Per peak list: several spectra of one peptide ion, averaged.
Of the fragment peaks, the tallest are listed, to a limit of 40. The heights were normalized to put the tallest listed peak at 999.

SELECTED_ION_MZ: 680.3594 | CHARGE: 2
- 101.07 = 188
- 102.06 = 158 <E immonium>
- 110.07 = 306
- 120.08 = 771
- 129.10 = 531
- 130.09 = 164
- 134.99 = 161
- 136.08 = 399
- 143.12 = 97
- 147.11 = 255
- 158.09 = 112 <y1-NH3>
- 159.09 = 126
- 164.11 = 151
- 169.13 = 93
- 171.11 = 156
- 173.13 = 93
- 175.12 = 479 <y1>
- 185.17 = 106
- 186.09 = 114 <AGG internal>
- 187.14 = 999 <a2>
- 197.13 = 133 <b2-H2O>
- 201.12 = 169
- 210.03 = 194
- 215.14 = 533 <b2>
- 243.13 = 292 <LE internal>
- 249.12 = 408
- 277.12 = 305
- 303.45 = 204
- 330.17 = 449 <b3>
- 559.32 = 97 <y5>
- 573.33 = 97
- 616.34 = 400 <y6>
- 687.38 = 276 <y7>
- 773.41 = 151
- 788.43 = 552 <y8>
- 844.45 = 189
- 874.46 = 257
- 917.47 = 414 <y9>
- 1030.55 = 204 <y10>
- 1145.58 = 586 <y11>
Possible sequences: {"TIDLETAGGVIDR": "99%"}
Modified residues: none
Molecular formula: C57H98N16O22
Theoretical neutral mass: 1358.7042 Da
Matched intensity: 51%
Backbone bonds with an ion: 8 of 12
Stretches of unproven order: T1-I2, G9-D12

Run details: Taxon: Escherichia coli. Fragmentation used: HCD.